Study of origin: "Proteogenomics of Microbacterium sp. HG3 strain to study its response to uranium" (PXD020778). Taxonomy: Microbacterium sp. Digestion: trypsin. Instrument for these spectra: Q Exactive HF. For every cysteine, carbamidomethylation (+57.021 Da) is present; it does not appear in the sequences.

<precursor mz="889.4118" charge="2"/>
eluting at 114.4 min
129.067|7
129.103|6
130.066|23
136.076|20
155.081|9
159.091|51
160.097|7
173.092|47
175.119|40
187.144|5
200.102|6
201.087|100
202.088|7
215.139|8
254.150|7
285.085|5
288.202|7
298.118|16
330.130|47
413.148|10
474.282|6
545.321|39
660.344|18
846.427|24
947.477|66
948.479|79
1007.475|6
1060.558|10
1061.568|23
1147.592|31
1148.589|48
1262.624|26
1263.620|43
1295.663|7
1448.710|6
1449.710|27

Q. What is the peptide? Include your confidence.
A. AEEWDSITWDAWLR [near certain]

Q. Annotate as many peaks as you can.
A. 159.091 [imm. W] | 160.097 [imm. W isotope] | 173.092 [a2] | 175.119 [y1] | 187.144 [internal-IT-CO] | 201.087 [b2] | 202.088 [b2 isotope] | 215.139 [internal-IT] | 288.202 [y2] | 330.130 [b3] | 474.282 [y3] | 545.321 [y4] | 660.344 [y5] | 846.427 [y6] | 947.477 [y7] | 948.479 [y7 isotope] | 1060.558 [y8] | 1147.592 [y9] | 1262.624 [y10] | 1448.710 [y11]

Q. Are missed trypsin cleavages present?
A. Count: 0.

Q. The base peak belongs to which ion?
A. The peak at m/z 201.087 is b2: the first 2 residues (AE), charge 1+.

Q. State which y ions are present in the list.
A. y1, y2, y3, y4, y5, y6, y7, y8, y9, y10 and y11.

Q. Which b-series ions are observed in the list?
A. b2 and b3.